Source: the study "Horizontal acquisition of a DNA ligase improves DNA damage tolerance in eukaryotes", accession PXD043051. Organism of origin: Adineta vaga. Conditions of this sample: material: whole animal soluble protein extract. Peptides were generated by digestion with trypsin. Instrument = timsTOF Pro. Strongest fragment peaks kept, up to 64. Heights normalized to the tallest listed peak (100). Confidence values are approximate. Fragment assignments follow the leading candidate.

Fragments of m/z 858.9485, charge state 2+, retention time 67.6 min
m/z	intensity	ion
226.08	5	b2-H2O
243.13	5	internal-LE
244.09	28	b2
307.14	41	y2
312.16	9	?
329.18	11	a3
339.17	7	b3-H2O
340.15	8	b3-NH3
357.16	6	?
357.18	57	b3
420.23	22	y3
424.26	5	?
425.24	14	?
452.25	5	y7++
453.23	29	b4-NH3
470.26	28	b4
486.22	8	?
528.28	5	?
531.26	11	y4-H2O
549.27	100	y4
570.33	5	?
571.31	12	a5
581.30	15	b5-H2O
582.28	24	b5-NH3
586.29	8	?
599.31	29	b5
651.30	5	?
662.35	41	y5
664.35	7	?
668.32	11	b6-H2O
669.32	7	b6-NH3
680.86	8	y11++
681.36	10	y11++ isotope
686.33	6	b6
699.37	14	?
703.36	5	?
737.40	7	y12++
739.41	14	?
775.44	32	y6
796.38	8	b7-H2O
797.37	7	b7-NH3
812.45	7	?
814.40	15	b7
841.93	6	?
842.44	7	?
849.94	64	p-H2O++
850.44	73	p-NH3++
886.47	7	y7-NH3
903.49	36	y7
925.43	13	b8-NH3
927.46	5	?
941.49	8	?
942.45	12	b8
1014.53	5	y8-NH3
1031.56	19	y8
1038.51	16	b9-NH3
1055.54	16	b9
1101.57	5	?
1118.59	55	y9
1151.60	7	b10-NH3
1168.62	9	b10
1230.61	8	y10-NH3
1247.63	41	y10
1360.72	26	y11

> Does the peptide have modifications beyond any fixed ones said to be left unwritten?
Yes; carbamidomethylation on C13.

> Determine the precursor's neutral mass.
Neutral mass = 2 × (m/z − 1.00728) = 1715.882 Da.

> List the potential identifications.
{"QDILESQQLIEIC[Carbamidomethyl]K": "99%"}

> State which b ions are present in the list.
b2, b3, b4, b5, b6, b7, b8, b9 and b10.

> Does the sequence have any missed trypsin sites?
Missed sites: 0.